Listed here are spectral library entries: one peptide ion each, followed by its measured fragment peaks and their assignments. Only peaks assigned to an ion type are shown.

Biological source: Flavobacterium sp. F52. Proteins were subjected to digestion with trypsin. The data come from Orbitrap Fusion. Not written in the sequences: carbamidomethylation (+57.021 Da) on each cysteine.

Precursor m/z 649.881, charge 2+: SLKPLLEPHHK
| 284.1735 | 6 | y2,
| 324.2293 | 2 | internal PLL,
| 329.2160 | 4 | b3,
| 421.2309 | 5 | y3,
| 452.3247 | 3 | internal LKPL,
| 453.2662 | 6 | internal PLLE,
| 476.7735 | 2 | y8-H2O++,
| 485.7764 | 10 | y8++,
| 500.2755 | 2 | y4-H2O,
| 508.2985 | 2 | b9++,
| 511.3613 | 2 | a5,
| 518.2790 | 28 | y4,
| 539.3622 | 2 | b5,
| 540.8121 | 3 | y9-H2O++,
| 541.3206 | 3 | y9-NH3++,
| 549.8220 | 22 | y9++,
| 629.3045 | 3 | y5-H2O,
| 641.3747 | 3 | p-NH3++,
| 647.3281 | 3 | y5,
| 687.3817 | 4 | internal PLLEPH,
| 760.4086 | 6 | y6,
| 781.4832 | 2 | b7,
| 873.4929 | 4 | y7,
| 952.5200 | 2 | y8-H2O,
| 970.5416 | 100 | y8,
| 1015.5759 | 2 | b9,
| 1098.6270 | 2 | y9
Est. probability: 0.99